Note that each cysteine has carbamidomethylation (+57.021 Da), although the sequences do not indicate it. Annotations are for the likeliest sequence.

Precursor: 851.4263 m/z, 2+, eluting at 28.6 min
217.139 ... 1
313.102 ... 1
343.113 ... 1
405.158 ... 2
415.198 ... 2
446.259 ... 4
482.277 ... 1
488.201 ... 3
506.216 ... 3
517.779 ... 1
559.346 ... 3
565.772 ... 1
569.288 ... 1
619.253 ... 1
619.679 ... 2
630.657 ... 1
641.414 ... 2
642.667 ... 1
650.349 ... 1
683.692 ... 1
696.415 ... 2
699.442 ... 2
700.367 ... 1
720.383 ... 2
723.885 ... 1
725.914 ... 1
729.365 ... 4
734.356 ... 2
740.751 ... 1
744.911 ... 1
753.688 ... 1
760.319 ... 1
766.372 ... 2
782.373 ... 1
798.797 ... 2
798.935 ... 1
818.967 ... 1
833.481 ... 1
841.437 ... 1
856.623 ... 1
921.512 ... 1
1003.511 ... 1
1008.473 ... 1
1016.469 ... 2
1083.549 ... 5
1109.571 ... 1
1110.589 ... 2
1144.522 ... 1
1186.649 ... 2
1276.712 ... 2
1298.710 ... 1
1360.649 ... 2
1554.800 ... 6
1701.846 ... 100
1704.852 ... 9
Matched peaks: 446.259 is y4+, 559.346 is y5+, 696.415 is y6+, 1083.549 is y9+, 729.365 is y12++, 405.158 is b3+, 506.216 is b4+, 782.373 is b6+, 488.201 is b4-H2O+, 217.139 is a2+, 1701.846 is parent+
Assignment: MICTIYSHHLGLEK
Estimated probability: 0.90
Alternatives: none in contention
Mass error: +0.1 ppm | Matched intensity: 63% | Cleavages seen: 8 of 13 | Source protein: DUF4272 domain-containing protein (Fjoh_4073, A5FCI8) | Protein positions: 1-14 | Organism: Flavobacterium johnsoniae | Order not fixed by the main ion series: M1-I2, S7-H8, G11-K14

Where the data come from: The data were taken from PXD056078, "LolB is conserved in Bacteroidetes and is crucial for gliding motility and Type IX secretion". The material is from Flavobacterium johnsoniae. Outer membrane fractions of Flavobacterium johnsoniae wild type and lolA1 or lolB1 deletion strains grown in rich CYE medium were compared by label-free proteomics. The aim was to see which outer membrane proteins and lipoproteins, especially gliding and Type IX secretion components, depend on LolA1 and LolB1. Enzymatic digestion was performed using trypsin. The instrument used was timsTOF Pro.